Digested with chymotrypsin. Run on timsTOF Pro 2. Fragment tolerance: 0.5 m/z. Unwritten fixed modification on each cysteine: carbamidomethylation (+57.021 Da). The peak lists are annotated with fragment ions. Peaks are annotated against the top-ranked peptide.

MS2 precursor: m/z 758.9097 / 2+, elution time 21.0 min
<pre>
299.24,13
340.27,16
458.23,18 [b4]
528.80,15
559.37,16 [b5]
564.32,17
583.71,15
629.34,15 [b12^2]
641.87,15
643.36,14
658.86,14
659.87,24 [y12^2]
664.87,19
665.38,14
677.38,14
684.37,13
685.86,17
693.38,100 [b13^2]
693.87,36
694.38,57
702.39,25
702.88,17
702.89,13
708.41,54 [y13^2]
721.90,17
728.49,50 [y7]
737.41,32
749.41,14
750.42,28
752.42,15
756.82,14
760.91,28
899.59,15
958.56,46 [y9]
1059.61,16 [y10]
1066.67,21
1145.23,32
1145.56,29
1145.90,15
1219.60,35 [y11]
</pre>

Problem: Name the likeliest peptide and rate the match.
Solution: TPVCTTELGRAAKL (prob. 99%)

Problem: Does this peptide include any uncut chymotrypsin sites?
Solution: 1, located after L8.